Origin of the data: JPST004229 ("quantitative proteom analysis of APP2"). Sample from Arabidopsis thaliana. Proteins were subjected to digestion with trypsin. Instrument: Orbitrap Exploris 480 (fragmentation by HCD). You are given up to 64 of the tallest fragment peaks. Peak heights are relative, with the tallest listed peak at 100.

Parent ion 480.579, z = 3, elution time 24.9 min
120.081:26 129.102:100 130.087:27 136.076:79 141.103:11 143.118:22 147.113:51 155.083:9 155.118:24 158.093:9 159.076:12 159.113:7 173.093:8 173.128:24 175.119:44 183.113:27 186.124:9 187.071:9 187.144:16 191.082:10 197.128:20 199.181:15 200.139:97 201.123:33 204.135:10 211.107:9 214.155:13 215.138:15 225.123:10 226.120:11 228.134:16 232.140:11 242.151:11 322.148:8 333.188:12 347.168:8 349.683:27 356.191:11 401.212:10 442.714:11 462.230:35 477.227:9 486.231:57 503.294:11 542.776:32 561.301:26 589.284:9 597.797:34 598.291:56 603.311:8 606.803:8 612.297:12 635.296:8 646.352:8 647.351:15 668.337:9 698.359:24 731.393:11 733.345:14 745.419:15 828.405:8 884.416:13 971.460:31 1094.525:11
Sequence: NLQLSGEHVEASR, probability 99%
PTMs: none
Elemental formula: C59H98N20O22
Share of listed intensity explained: 51%
Cleavages seen: 9 of 12
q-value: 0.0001
Measured neutral mass: 1438.715 Da
Residues whose order the peaks leave open: N1-L2, G6-E7, A11-S12
Peak annotations: 175.12: y1, 333.19: y3, 462.23: y4, 561.30: y5, 698.36: y6, 349.68: y6^2, 884.42: y8, 442.71: y8^2, 971.46: y9, 486.23: y9^2, 542.78: y10^2, 606.80: y11^2, 228.13: b2, 356.19: b3, 158.09: y1-NH3, 477.23: y9-H2O^2, 597.80: y11-H2O^2, 598.29: y11-NH3^2, 211.11: b2-NH3, 200.14: a2, 159.08: int(AS), 173.13: int(LS-CO), 183.11: int(LS-H2O), 187.07: int(GE), 201.12: int(LS), 214.16: int(LQ-CO), 242.15: int(LQ)